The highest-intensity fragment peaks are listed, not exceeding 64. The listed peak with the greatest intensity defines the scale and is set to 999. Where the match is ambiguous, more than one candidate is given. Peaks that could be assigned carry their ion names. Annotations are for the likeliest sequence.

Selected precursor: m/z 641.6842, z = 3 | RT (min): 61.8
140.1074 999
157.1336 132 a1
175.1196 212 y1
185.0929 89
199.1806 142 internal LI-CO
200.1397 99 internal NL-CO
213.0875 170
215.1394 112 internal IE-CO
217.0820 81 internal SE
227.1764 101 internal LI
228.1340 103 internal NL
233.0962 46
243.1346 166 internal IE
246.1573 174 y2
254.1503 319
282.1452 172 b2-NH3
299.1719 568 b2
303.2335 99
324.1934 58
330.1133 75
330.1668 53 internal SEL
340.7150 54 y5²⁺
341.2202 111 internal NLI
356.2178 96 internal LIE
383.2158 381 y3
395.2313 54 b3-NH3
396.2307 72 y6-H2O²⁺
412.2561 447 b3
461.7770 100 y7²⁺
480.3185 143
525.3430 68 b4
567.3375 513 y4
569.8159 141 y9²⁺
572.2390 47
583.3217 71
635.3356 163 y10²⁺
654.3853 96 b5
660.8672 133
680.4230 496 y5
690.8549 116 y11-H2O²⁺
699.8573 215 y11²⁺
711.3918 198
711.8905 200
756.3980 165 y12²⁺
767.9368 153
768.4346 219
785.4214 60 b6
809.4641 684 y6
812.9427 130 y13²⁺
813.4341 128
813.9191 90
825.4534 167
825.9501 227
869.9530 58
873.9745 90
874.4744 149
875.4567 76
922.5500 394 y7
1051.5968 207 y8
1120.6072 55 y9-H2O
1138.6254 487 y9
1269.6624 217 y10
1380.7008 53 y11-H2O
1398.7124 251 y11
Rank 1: K(+56.03)NLIEMSELEIK(+56.03)HAR [fairly high]; else (+56.03)-KNLIEMSELEIK(+56.03)HAR [very low]
The peaks do not settle the modification site.
Molecular formula: C84H143N23O26S
Monoisotopic mass: 1922.0295 Da
Mass error: +0.6 ppm
Measured neutral mass: 1922.031 Da

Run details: Organism: Homo sapiens. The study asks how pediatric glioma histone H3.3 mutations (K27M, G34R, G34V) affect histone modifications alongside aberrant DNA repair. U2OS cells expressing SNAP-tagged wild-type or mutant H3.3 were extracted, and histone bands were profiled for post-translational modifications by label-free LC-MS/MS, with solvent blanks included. The sample: strain: U2OS; material: cells (histone gel bands from total extract). Digested with trypsin. Setup: Q Exactive HF, HCD.